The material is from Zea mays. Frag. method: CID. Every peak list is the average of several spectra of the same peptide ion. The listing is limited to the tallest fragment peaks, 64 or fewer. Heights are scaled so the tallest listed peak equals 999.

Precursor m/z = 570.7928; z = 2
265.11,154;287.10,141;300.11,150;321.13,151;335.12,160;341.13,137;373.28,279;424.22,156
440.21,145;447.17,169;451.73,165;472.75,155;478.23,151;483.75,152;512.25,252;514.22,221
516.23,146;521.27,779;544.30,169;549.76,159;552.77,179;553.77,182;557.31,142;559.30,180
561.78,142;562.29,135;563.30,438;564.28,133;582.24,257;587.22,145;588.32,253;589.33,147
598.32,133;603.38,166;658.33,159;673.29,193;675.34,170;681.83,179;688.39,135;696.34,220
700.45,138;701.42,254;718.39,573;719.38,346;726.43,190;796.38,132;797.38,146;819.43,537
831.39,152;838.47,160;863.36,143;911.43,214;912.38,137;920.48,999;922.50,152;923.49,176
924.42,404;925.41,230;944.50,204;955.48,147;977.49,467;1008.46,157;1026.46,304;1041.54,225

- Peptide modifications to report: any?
  No modification to report.

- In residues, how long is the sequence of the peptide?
  It contains 10 residues.

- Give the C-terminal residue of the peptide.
  Residue: lysine (K).

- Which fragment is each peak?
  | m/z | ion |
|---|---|
| 373.28 | y3 +LLK |
| 603.38 | y5 +TE |
| 718.39 | y6 +D |
| 819.43 | y7 +T |
| 920.48 | y8 +T |
| 977.49 | y9 +G |
| 451.73 | y8-H2O²⁺ |
| 863.36 | b8-H2O |
| 561.78 | precursor-H2O²⁺ |
| 447.17 | internal TDTE |
| 719.38 | y6 iso1 |

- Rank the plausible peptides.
  YGTTDTELLK
Match confidence: 0.99